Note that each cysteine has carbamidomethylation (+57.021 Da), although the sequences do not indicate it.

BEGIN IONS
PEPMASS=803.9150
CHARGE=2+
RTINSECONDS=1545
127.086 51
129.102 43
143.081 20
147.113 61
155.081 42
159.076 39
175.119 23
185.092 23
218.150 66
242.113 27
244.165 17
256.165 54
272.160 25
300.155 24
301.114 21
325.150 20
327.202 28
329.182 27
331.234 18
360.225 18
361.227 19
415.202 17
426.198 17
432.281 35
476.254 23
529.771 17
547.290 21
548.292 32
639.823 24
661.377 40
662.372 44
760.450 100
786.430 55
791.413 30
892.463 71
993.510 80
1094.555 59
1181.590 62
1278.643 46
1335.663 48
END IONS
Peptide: TGIGPSTTTETETIAK
P(correct): 99%
Mods: none; Calculated monoisotopic mass: 1605.8097 Da; Share of listed intensity explained: 63%; Backbone bonds with an ion: 13 of 15; Organism: Homo sapiens
What each peak is: int. GP-CO at 127.09, y1-H2O at 129.10, y1 at 147.11, int. GP at 155.08, b2 at 159.08, int. PS at 185.09, y2 at 218.15, int. GPS at 242.11, a3 at 244.17, b3 at 272.16, b4 at 329.18, y3 at 331.23, y4 at 432.28, y12²⁺ at 639.82, y6 at 662.37, y7 at 791.41, y8 at 892.46, y9 at 993.51, y10 at 1094.56, y11 at 1181.59, y12 at 1278.64, y13 at 1335.66

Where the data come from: This sample is of Homo sapiens origin. Sample conditions: clinical group: histologically normal; time: adult; material: lung; extract: basic reversed-phase peptide fractionation; method: basic reversed-phase fractionation, LTQ Orbitrap Velos; fraction: 23. Fragmentation mode: HCD.